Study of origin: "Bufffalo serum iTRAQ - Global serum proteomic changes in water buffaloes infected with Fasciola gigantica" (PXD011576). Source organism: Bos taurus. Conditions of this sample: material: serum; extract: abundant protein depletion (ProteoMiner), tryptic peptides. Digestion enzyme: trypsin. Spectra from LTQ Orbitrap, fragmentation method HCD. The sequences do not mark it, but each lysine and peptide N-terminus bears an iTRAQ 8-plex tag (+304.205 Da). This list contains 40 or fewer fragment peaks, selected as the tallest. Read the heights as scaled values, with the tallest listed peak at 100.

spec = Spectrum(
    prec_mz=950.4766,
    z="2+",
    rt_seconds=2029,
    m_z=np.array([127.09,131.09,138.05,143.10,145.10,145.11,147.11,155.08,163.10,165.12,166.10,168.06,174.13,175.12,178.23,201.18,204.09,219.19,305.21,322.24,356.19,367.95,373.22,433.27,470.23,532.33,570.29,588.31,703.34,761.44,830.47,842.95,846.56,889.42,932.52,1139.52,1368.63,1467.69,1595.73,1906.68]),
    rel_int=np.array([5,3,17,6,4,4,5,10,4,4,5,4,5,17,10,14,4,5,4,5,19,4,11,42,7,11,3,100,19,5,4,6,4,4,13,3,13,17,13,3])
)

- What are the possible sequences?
  QVTQSYWDTNPTR (0.99)

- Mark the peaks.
  175.12 (y1), 305.21 (intact tag), 356.19 (y3-NH3), 373.22 (y3), 433.27 (b1), 470.23 (y4-NH3), 532.33 (b2), 570.29 (y5-H2O), 588.31 (y5), 703.34 (y6), 761.44 (b4), 830.47 (b5-H2O), 889.42 (y7), 1139.52 (y9), 1368.63 (y11), 1467.69 (y12)

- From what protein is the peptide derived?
  Thrombospondin-1 (THBS1, Q28178), residues 1042 to 1054.

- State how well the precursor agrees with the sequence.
  We calculate m/z 950.4787, so the error is -2.3 ppm.

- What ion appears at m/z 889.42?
  Peak at m/z 889.42, assigned y7: the last 7 residues (WDTNPTR), charge 1+.